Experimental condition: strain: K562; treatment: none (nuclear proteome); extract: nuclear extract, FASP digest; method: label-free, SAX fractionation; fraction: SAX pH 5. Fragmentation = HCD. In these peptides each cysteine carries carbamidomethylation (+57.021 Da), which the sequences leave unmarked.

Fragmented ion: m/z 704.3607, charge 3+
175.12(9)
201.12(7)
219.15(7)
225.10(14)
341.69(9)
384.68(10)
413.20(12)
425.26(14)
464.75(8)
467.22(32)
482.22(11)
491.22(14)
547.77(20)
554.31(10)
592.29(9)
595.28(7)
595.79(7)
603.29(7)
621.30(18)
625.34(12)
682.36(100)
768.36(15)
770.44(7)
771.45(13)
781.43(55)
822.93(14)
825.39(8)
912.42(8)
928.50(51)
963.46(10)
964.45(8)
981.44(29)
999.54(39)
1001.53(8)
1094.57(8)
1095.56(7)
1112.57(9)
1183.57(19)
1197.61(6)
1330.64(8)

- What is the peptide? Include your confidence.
  HSLEPGFGSSLAFVGAEHLR
Posterior probability: 0.99

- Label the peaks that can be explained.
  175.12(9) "y1"
201.12(7) "int SL"
219.15(7) "n/a"
225.10(14) "b2"
341.69(9) "y6^2+"
384.68(10) "b7^2+"
413.20(12) "b8^2+"
425.26(14) "y3"
464.75(8) "y8^2+"
467.22(32) "b4"
482.22(11) "n/a"
491.22(14) "b10-18^2+"
547.77(20) "b11-18^2+"
554.31(10) "y4"
592.29(9) "b12^2+"
595.28(7) "n/a"
595.79(7) "n/a"
603.29(7) "b6-18"
621.30(18) "b6"
625.34(12) "y5"
682.36(100) "y6"
768.36(15) "b7"
770.44(7) "n/a"
771.45(13) "n/a"
781.43(55) "y7"
822.93(14) "y16^2+"
825.39(8) "b8"
912.42(8) "b9"
928.50(51) "y8"
963.46(10) "n/a"
964.45(8) "n/a"
981.44(29) "b10-18"
999.54(39) "y9"
1001.53(8) "n/a"
1094.57(8) "n/a"
1095.56(7) "n/a"
1112.57(9) "n/a"
1183.57(19) "b12"
1197.61(6) "n/a"
1330.64(8) "b13"

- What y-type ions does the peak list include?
  y1, y3, y4, y5, y6, y7, y8, y9 and y16.

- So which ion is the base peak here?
  The peak at m/z 682.36 belongs to y6, i.e. the last 6 residues (GAEHLR), charge 1+.

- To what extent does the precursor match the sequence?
  Computed m/z 704.3605, giving +0.3 ppm error.

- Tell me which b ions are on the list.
  b2, b4, b6, b7, b8, b9, b12 and b13.